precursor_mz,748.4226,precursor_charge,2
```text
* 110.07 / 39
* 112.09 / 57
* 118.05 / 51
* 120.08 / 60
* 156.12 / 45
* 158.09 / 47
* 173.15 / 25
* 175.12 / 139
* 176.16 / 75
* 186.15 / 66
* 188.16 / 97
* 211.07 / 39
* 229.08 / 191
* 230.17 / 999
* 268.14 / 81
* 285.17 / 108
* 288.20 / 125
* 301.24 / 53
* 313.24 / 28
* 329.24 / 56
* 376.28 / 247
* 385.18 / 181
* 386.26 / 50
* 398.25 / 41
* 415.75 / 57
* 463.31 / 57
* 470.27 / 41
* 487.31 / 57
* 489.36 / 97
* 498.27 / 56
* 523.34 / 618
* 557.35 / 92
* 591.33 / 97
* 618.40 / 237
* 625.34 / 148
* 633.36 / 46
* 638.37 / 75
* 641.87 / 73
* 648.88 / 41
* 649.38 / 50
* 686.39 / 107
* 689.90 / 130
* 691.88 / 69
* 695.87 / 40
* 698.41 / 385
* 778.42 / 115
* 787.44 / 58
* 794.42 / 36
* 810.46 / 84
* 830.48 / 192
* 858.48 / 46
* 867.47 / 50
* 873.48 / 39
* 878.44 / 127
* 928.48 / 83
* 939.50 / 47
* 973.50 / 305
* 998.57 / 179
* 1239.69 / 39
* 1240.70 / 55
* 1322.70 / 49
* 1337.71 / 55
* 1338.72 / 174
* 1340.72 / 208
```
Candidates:
- [TMT6plex]-VK[Succinyl]ETADFK[TMT6plex] - fairly high, 90%
Modifications: a TMT 6/10/11-plex tag on the N-terminus, succinylation on K2 and a TMT 6/10/11-plex tag on K8 | Monoisotopic mass: 1494.8336 Da | Bond coverage: 7 of 7 | Protein's organism: Mus musculus | Observed mass: 1494.831 Da | Order not shown by the fragments: none
Fragment matches: {"cleaved tag": 230.17, "y2": 523.34, "b6": 973.50, "y1": 376.28, "a5": 830.48, "b3": 686.39, "b2": 557.35, "y5": 810.46, "y3": 638.37, "imm. F": 120.08, "b4": 787.44, "b1": 329.24, "a1": 301.24, "y6": 939.50, "b5": 858.48}

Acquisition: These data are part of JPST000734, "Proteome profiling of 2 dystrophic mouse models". The sample was prepared from Mus musculus. Recorded for this sample: strain: C57BL/6 background; material: tibialis anterior muscle; health: mixed: healthy and Duchenne muscular dystrophy models; time: 16 weeks of age; multiplexed genotypes: wild type, mdx, mdx52 (3 mice each); fraction: IEF fraction 28. The proteins had been digested by trypsin. These are HCD spectra acquired on Q Exactive.